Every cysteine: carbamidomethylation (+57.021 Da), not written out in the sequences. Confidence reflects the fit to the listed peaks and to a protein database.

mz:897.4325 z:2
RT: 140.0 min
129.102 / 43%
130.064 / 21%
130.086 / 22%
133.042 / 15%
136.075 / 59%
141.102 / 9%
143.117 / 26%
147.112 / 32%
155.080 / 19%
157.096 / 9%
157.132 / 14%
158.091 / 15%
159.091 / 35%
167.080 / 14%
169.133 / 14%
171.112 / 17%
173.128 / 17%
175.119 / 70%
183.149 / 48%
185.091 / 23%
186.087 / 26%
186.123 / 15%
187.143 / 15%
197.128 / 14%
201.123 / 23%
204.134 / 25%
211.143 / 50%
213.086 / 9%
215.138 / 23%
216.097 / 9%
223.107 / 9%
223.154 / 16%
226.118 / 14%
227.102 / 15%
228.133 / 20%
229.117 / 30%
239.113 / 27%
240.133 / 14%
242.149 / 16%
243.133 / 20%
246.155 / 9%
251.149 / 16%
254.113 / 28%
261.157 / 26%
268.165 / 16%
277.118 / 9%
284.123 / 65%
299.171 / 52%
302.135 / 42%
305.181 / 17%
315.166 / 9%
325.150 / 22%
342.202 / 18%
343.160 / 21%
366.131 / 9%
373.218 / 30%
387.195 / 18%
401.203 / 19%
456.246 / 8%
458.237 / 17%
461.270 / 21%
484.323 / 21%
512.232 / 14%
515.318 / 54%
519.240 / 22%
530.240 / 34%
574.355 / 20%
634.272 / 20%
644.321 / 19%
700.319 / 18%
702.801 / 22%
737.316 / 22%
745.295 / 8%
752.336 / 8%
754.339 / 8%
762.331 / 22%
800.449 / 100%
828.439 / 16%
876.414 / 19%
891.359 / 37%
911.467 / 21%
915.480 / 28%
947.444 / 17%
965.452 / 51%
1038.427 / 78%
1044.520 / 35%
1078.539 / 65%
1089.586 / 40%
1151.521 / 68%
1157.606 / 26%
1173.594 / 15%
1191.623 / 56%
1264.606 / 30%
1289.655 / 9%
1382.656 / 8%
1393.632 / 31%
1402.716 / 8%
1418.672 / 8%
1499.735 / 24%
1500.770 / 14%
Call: DSVVEILFEQDNEEK
Confidence: 90%
PTMs: none; Calculated mass: 1792.8367 Da; Share of listed intensity explained: 25%; Backbone bonds with an ion: 10 of 14; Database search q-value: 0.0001; Protein: Actin-related protein 10 (Actr10, Q9QZB7); Taxon: Mus musculus; Observed mass: 1792.850 Da
Fragment annotation: y1 (147.112), y4 (519.240), y5 (634.272), y6 (762.331), y7 (891.359), y8 (1038.427), y9 (1151.521), y10 (1264.606), y11 (1393.632), b3 (302.135), b4 (401.203), b5 (530.240), y1-H2O (129.102), y1-NH3 (130.086), y3-H2O (387.195), y6-NH3 (745.295), b3-H2O (284.123), b5-H2O (512.232), internal-VEI (342.202)

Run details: Material from Mus musculus was analysed. Sample conditions: genotype: wild type. Proteins were digested with trypsin. Recorded with HCD fragmentation (instrument: Q Exactive Plus).